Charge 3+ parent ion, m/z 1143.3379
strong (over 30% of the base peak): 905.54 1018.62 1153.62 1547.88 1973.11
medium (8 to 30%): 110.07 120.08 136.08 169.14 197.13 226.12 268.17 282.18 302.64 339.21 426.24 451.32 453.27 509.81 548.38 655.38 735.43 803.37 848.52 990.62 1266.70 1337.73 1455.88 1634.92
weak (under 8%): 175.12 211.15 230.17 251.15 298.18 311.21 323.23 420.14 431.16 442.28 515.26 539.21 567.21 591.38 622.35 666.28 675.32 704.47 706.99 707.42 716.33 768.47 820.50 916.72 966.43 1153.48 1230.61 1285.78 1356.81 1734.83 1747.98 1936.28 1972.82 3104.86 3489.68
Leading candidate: [TMTpro]-ETSLLGLPVAAVPGALSPLAIPNAAAAAAAAAAGR, 0.90
Elemental formula: C147[13C]7H260N40[15N]2O45
Theoretical neutral mass: 3426.9523 Da
Mass error: +11.5 ppm
Precursor neutral mass: 3426.992 Da
Residues the ladder does not order: E1-S3, P8-A10, P13-A15, P18-L19, P22-G34
Interpreted peaks: y1 = 175.12, y14 = 1153.62, y15 = 1266.70, y16 = 1337.73, y18 = 1547.88, y19 = 1634.92, y20 = 1747.98, y23 = 1973.11, b3 = 622.35, b4 = 735.43, b5 = 848.52, b6 = 905.54, b7 = 1018.62, b10 = 1285.78, b11 = 1356.81, b12 = 1455.88, a7 = 990.62, int. PV-CO = 169.14, int. PV = 197.13, int. LP = 211.15, int. PGA = 226.12, int. GLP = 268.17, int. PLA = 282.18, int. LSP = 298.18, int. PVAA = 339.21, int. PGALS = 426.24

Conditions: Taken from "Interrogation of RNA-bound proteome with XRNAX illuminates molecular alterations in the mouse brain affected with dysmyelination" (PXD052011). This one is from Mus musculus. Sample details: material: whole brain. The proteins were cleaved with trypsin. Instrument: Q Exactive HF-X; fragmentation: HCD.